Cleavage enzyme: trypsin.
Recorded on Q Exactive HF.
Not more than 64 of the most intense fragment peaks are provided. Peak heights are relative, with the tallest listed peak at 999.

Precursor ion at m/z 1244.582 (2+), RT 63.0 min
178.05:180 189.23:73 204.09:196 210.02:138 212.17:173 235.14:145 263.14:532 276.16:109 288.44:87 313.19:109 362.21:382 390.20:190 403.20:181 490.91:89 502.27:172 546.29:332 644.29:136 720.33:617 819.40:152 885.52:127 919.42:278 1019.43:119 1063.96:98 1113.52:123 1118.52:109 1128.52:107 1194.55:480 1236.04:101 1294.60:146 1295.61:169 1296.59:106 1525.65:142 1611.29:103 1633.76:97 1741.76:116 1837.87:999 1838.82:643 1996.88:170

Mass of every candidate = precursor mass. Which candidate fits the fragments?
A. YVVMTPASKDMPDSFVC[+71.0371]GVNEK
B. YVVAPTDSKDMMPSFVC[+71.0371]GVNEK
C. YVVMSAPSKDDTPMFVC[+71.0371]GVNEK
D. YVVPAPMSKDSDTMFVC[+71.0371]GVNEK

It is C, YVVMSAPSKDDTPMFVC[+71.0371]GVNEK.

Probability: 90%
Fragment assignments: 276.16 y2, 390.20 y3, 546.29 y5, 720.33 y6, 819.40 y7, 1194.55 y10, 1295.61 y11, 1525.65 y13, 919.42 y16++, 1113.52 y20++, 263.14 b2, 362.21 b3, 1294.60 b12, 235.14 a2, 313.19 int PSK, 644.29 int PSKDDT